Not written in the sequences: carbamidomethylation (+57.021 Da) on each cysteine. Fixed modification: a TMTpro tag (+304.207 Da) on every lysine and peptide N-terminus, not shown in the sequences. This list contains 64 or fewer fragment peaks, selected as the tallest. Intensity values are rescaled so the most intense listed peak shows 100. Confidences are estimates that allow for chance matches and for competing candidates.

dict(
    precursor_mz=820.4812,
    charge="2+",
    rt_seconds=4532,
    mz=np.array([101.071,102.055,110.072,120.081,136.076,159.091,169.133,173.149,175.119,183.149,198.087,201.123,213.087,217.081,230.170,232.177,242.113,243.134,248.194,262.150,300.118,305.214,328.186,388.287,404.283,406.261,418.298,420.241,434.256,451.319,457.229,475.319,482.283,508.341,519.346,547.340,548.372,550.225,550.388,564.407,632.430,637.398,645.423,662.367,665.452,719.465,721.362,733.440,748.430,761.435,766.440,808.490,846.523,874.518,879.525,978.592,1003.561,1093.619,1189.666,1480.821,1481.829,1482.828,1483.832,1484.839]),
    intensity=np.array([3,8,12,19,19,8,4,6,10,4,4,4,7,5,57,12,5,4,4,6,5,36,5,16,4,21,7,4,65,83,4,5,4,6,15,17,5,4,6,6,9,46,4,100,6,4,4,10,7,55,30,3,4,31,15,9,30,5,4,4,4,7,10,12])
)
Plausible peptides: {"EIDVIEWK": 0.99}
PTMs: only the fixed ones
Molecular formula: C64[13C]14H124N12[15N]4O21
Monoisotopic mass: 1638.9478 Da
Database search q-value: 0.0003
Order not fixed by the main ion series: none
Explained peaks:
451.319	y1
637.398	y2
766.440	y3
879.525	y4
978.592	y5
1093.619	y6
434.256	b1
547.340	b2
662.367	b3
761.435	b4
874.518	b5
1003.561	b6
748.430	y3-H2O
406.261	a1
519.346	a2
733.440	a4
846.523	a5
243.134	int(IE)
328.186	int(IDV)
457.229	int(DVIE)
102.055	imm. E
159.091	imm. W
305.214	tag ion

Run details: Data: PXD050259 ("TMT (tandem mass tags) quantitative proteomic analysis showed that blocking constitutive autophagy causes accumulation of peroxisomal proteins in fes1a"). The sample was taken from Arabidopsis thaliana. The protease used was trypsin. Fragmentation: HCD; instrument: Q Exactive HF.